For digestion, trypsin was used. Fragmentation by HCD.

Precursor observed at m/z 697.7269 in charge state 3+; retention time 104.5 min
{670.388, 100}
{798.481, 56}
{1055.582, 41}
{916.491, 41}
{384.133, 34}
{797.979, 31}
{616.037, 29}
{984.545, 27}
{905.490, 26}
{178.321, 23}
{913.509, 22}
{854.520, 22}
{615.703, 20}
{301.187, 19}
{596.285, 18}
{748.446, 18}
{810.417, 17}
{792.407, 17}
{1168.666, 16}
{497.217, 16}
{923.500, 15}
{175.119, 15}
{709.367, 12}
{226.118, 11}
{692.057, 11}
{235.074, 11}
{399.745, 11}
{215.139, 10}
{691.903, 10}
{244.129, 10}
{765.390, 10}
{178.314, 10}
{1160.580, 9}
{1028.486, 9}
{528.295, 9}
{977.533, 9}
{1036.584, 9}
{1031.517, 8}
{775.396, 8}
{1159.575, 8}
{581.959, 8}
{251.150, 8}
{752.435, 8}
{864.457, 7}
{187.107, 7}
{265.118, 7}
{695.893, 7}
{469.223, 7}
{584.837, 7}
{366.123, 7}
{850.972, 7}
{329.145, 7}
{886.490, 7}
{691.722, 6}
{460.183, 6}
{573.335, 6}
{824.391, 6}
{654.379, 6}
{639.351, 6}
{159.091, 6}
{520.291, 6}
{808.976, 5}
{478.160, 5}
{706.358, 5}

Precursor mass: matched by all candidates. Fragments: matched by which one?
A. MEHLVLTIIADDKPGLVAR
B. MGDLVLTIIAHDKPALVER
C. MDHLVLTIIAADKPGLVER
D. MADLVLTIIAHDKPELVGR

Candidate C. Count the b and y ions that match: 2 for A, 1 for B, 22 for C and 6 for D.

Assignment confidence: firm, 99%
Identified fragments:
  670.388 y(6)
  798.481 y(7)
  1055.582 y(10)
  384.133 b(3)
  797.979 y(15)++
  616.037 y(17)+++ M+1
  984.545 y(9)
  905.490 b(8)-H2O
  913.509 y(8)
  854.520 y(16)++
  615.703 y(17)+++
  596.285 b(5)
  748.446 y(14)++
  810.417 b(7)
  792.407 b(7)-H2O
  1168.666 y(11)
  497.217 b(4)
  923.500 b(8)
  175.119 y(1)
  709.367 b(6)
  692.057 parent-H2O+++ M+1
  399.745 y(7)++
  215.139 int. LT
  691.903 y(13)++
  244.129 int. DK
  528.295 y(10)++
  1036.584 b(9)
  251.150 int. HL
  469.223 a(4)
  584.837 y(11)++
  366.123 b(3)-H2O
  691.722 parent-H2O+++
  573.335 y(5)